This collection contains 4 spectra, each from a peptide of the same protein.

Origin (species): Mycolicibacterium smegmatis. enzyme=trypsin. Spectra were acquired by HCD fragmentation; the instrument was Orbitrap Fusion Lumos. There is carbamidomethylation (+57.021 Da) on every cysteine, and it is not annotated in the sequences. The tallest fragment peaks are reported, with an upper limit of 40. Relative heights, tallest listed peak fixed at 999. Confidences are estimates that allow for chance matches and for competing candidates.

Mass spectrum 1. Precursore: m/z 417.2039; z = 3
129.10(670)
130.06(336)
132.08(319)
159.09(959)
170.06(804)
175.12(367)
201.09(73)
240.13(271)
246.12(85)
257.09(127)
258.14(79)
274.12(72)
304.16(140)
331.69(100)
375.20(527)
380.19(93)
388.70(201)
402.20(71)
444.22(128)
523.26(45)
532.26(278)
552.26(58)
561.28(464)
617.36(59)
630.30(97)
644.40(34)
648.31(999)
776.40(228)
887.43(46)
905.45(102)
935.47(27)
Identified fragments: 175.12: y1 | 304.16: y2 | 375.20: y3 | 561.28: y4 | 648.31: y5 | 776.40: y6 | 388.70: y6^2 | 905.45: y7 | 532.26: y9^2 | 274.12: b2 | 630.30: y5-H2O | 380.19: y6-NH3^2 | 887.43: y7-H2O | 444.22: y7-H2O^2 | 523.26: y9-H2O^2 | 246.12: a2 | 201.09: int. AE | 240.13: int. EK-H2O | 258.14: int. EK | 159.09: imm(W)
Plausible peptides:
1) WSAEKSWAER (secure)

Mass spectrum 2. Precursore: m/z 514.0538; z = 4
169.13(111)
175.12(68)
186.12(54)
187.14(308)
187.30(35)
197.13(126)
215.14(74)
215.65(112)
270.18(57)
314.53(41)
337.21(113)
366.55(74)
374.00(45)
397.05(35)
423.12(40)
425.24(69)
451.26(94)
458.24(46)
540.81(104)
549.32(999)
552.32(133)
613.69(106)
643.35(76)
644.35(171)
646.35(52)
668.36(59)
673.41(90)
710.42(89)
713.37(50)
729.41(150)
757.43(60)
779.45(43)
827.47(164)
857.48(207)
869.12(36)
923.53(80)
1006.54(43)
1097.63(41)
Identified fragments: 175.12: y1 | 215.65: y3^2 | 673.41: y5 | 337.21: y5^2 | 451.26: y7^2 | 1097.63: y9 | 549.32: y9^2 | 366.55: y9^3 | 729.41: y12^2 | 827.47: y14^2 | 613.69: y16^3 | 215.14: b2 | 710.42: b7 | 857.48: b8 | 540.81: y9-NH3^2 | 197.13: b2-H2O | 187.14: a2 | 186.12: int. GK | 425.24: int. PVID | 458.24: int. PVNF | 668.36: int. PVIDKD
Plausible peptides:
1) TLGKPVNFVPVIDKDVRR (secure)

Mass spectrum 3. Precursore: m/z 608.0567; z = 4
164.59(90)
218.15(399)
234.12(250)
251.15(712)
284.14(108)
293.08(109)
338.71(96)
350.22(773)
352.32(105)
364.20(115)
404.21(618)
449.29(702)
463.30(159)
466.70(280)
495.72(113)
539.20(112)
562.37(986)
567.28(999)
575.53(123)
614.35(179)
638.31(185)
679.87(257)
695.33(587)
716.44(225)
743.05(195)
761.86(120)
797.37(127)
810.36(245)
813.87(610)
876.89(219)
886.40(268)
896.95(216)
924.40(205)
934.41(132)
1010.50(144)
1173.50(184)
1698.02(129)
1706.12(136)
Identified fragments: 218.15: y2 | 404.21: y4 | 567.28: y5 | 284.14: y5^2 | 638.31: y6 | 695.33: y7 | 810.36: y8 | 924.40: y10 | 813.87: y16^2 | 251.15: b2 | 350.22: b3 | 449.29: b4 | 562.37: b5 | 716.44: b7 | 614.35: b12^2 | 679.87: b13^2 | 876.89: y18-H2O^2
Plausible peptides:
1) LHVVLPGSPNRGMFGGDGAYGEAK (secure)

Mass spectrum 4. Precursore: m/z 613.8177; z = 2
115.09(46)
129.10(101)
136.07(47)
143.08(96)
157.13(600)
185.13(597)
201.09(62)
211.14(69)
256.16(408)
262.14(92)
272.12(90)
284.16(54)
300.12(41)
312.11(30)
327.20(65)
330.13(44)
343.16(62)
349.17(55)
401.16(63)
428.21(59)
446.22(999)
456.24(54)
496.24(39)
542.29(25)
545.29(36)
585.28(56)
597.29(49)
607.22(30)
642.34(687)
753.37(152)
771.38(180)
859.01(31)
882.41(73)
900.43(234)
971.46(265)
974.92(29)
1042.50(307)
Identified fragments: 262.14: y2 | 349.17: y3 | 446.22: y4 | 545.29: y5 | 642.34: y6 | 771.38: y7 | 900.43: y8 | 971.46: y9 | 1042.50: y10 | 185.13: b2 | 256.16: b3 | 327.20: b4 | 456.24: b5 | 585.28: b6 | 129.10: y1-H2O | 428.21: y4-H2O | 753.37: y7-H2O | 882.41: y8-H2O | 157.13: a2 | 115.09: int. AA-CO | 143.08: int. AA | 201.09: int. AE | 272.12: int. AAE | 284.16: int. VPS | 300.12: int. PSD | 312.11: int. AEE-H2O | 330.13: int. AEE | 401.16: int. AAEE | 496.24: int. PVPSD
Plausible peptides:
1) ALAAEEPVPSDK (secure)

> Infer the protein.
Fatty acid synthase (MSMEI_4637, I7GCU8).